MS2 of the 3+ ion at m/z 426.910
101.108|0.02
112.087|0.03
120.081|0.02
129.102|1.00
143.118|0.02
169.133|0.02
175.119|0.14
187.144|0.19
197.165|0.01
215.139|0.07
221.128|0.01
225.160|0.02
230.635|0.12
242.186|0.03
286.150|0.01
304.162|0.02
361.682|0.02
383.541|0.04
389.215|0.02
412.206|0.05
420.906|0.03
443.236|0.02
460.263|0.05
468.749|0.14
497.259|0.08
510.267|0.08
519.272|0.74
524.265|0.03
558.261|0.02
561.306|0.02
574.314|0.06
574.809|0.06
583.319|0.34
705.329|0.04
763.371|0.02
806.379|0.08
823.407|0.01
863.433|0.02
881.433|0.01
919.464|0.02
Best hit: IKTLTFDRER (prob. 99%)
Modified residues: none | Chemical formula: C56H95N17O17 | Explained intensity: 66% | Protein's organism: Caulobacter vibrioides
Explained peaks:
* 101.108 = immonium K
* 112.087 = immonium R-17
* 120.081 = immonium F
* 175.119 = y1
* 187.144 = TL-28 internal
* 215.139 = TL internal
* 225.160 = b2-17
* 230.635 = y3^2+
* 242.186 = b2
* 286.150 = y2-18
* 304.162 = y2
* 361.682 = y5^2+
* 389.215 = y9^3+
* 412.206 = y6^2+
* 420.906 = precursor-18^3+
* 443.236 = y3-17
* 460.263 = y3
* 468.749 = y7^2+
* 510.267 = y8-18^2+
* 519.272 = y8^2+
* 558.261 = y4-17
* 574.314 = y9-18^2+
* 574.809 = y9-17^2+
* 583.319 = y9^2+
* 705.329 = y5-17
* 806.379 = y6-17
* 823.407 = y6
* 919.464 = y7-17

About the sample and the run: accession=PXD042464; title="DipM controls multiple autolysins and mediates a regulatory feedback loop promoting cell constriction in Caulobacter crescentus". The sample was obtained from Caulobacter vibrioides. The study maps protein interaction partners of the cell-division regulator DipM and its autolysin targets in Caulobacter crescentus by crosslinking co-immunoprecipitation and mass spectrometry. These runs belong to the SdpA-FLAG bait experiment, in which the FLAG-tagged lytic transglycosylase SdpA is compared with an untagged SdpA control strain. Experimental condition: strain: NA1000 derivative; material: cells; extract: anti-FLAG co-immunoprecipitation after formaldehyde crosslinking. Protease: trypsin. How were the spectra acquired? On Q Exactive Plus, using HCD.